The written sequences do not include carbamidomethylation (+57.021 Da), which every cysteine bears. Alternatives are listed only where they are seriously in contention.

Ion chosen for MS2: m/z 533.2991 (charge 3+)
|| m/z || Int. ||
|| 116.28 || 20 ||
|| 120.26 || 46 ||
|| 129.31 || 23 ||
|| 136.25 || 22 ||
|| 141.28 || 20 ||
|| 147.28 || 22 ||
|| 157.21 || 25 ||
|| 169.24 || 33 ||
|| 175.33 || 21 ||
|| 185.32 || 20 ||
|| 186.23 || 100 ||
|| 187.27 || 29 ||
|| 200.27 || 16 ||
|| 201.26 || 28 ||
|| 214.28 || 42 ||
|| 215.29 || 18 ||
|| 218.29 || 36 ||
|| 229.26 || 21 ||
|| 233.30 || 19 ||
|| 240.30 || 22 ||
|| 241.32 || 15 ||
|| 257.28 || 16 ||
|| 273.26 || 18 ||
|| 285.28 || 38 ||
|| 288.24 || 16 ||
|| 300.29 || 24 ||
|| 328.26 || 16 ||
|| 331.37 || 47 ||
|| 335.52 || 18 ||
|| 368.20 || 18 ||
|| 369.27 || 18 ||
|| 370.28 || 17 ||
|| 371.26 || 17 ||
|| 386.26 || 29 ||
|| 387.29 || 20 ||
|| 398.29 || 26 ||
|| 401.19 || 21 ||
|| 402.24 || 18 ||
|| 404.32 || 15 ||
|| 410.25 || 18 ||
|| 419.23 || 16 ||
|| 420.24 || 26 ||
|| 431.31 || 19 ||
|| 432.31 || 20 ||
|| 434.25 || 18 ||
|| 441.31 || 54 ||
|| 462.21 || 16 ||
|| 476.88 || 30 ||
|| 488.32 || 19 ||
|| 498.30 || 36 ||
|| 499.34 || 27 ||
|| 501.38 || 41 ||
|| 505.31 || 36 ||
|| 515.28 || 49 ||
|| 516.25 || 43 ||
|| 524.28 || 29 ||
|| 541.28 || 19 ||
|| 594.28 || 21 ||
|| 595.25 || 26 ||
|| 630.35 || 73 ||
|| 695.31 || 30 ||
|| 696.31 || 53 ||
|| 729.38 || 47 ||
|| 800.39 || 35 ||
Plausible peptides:
#1 NVALE[Methyl]EQAVEAVLAK | 75%
#2 NVALEE[Methyl]QAVEAVLAK | 15%
Peak assignments (first sequence):
a2: 186.23
y6: 630.35
y7: 729.38
y3: 331.37
b2: 214.28
y5: 501.38
b3: 285.28
y2: 218.29
y8: 800.39
b4: 398.29
y1: 147.28
b5: 541.28
a3: 257.28

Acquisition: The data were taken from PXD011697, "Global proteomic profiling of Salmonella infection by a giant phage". Source organism: Salmonella phage SPN3US. The sample: material: cells; medium: M9CA medium with glucose. Digest: trypsin. Data were collected on Orbitrap Fusion Lumos. Fragment tolerance: 0.5 m/z.